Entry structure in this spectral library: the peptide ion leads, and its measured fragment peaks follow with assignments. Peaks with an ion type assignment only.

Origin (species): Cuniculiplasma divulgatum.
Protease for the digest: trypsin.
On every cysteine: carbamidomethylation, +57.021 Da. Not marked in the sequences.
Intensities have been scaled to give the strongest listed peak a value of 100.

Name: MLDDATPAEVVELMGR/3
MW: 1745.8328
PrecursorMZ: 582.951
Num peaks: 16
217.133 7 a2
245.128 2 b2
360.154 3 b3
363.177 3 y3
475.183 3 b4
476.264 5 y4
546.222 6 b5
605.309 6 y5
629.261 7 b6-H2O
647.270 18 b6
704.380 3 y6
1100.583 100 y10
1272.669 3 y12
1387.698 2 y13
1502.723 9 y14
1746.835 7 precursor
Estimated confidence: 99%

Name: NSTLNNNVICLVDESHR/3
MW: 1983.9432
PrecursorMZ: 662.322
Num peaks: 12
398.204 3 b4-H2O
643.284 5 y5
838.408 7 y7-NH3
841.919 9 y14^2
855.439 4 y7
857.417 2 b8
1015.467 10 y8
1128.551 9 y9
1455.693 3 y12
1569.746 18 y13
1783.886 15 y15
1984.952 100 precursor
Estimated confidence: 99%